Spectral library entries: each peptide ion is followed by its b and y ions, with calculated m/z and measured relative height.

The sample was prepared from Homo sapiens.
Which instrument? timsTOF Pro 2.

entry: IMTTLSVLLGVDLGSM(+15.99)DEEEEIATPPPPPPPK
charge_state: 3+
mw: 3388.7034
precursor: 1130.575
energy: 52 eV
peaks:
  413.745: 65  # y8^2+
  438.271: 69  # y4
  447.227: 78  # b4
  535.324: 56  # y5
  632.377: 66  # y6
  647.343: 16  # b6
  729.429: 39  # y7
  746.412: 50  # b7
  826.482: 33  # y8
  859.496: 100  # b8
  927.530: 57  # y9
  972.580: 70  # b9
  998.567: 78  # y10
  1029.601: 81  # b10
  1111.651: 21  # y11
  1131.528: 26  # y21^2+
  1243.697: 56  # b12

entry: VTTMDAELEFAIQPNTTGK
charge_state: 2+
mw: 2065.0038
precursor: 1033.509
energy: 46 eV
peaks:
  302.171: 11  # b3
  305.182: 9  # y3
  406.230: 7  # y4
  433.212: 11  # b4
  520.273: 18  # y5
  548.238: 8  # b5
  617.325: 100  # y6
  619.276: 17  # b6
  745.384: 28  # y7
  748.318: 27  # b7
  858.468: 26  # y8
  861.402: 17  # b8
  929.505: 37  # y9
  990.445: 28  # b9
  1076.573: 23  # y10
  1137.513: 13  # b10
  1205.616: 19  # y11
  1208.550: 11  # b11
  1318.700: 13  # y12
  1321.634: 9  # b12
  1447.743: 8  # y13
  1449.693: 9  # b13
  1518.780: 5  # y14
  1546.746: 2  # b14
  1633.807: 5  # y15

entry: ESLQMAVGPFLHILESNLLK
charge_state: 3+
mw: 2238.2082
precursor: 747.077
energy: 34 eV
peaks:
  330.166: 38  # b3
  373.281: 29  # y3
  458.225: 31  # b4
  574.356: 27  # y5
  589.265: 27  # b5
  660.302: 21  # b6
  703.398: 21  # y6
  712.374: 49  # b13^2+
  712.419: 29  # y12^2+
  740.930: 94  # y13^2+
  759.371: 14  # b7
  790.464: 42  # y14^2+
  816.483: 34  # y7
  825.983: 100  # y15^2+
  891.503: 69  # y16^2+
  913.445: 53  # b9
  929.567: 15  # y8
  955.532: 50  # y17^2+
  1012.074: 11  # y18^2+
  1066.625: 34  # y9
  1480.852: 18  # y13

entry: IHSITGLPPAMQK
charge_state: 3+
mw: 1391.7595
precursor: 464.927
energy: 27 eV
peaks:
  251.150: 65  # b2
  336.181: 86  # y6^2+
  338.182: 9  # b3
  406.212: 100  # y3
  451.266: 46  # b4
  477.249: 10  # y4
  552.314: 60  # b5
  574.302: 65  # y5
  609.336: 100  # b6
  671.354: 66  # y6
  722.420: 52  # b7